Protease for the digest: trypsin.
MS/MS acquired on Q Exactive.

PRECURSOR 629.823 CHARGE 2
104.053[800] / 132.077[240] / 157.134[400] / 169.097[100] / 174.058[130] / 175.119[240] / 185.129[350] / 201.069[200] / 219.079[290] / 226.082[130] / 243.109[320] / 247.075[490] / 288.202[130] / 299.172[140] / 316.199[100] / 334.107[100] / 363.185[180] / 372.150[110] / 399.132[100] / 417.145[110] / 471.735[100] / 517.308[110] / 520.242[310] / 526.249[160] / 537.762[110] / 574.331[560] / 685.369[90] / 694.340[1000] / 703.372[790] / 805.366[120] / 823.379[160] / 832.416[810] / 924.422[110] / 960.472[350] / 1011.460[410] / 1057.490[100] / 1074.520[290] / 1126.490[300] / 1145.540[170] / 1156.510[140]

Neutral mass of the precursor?
With 1.00728 as the proton mass, (m/z − 1.00728) × 2 = 1257.631 Da.

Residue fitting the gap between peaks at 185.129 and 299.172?
The match is asparagine (N): gap 114.043, residue mass 114.043.

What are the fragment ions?
175.119 = y1 | 288.202 = y2 | 517.308 = y4 | 574.331 = y5 | 703.372 = y6 | 832.416 = y7 | 960.472 = y8 | 1074.520 = y9 | 537.762 = y9++ | 1145.540 = y10 | 185.129 = b2 | 299.172 = b3 | 685.369 = y6-H2O | 471.735 = y8-H2O++ | 1057.490 = y9-NH3 | 157.134 = a2 | 243.109 = internal NQ | 372.150 = internal NQE

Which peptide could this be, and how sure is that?
LANQEEGTQIR, probability 0.99

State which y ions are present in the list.
y1, y2, y4, y5, y6, y7, y8, y9 and y10.